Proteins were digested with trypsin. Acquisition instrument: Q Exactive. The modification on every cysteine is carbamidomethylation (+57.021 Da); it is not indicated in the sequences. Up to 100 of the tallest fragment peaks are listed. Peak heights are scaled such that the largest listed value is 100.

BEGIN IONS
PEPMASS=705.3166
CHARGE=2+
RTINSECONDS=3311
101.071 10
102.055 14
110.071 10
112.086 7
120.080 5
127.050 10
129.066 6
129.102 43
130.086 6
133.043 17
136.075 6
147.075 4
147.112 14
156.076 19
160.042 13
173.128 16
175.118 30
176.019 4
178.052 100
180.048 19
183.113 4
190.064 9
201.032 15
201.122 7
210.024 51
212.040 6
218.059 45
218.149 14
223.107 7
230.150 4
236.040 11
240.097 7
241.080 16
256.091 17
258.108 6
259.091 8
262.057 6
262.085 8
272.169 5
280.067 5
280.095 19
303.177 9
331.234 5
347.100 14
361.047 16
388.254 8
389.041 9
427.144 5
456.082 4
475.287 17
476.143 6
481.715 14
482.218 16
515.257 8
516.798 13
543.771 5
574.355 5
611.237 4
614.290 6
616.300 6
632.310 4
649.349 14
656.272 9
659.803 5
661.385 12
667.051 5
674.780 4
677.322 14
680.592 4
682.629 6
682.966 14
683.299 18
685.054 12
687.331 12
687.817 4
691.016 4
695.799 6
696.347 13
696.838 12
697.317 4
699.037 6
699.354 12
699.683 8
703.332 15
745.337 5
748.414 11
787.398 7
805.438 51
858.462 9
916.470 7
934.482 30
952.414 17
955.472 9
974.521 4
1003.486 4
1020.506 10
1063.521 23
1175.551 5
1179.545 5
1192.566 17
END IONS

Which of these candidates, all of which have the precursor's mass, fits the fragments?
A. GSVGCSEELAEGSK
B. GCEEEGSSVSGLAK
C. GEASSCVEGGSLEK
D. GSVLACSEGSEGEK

B.

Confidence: 99%
Ion assignments:
- 102.06: Imm-E
- 129.10: y1-18
- 130.09: y1-17
- 133.04: Imm-C(cam)
- 147.11: y1
- 190.06: a2
- 201.12: y2-17
- 218.06: b2
- 218.15: y2
- 331.23: y3
- 347.10: b3
- 388.25: y4
- 475.29: y5
- 476.14: b4
- 574.36: y6
- 661.39: y7
- 748.41: y8
- 805.44: y9
- 916.47: y10-18
- 934.48: y10
- 1063.52: y11
- 1192.57: y12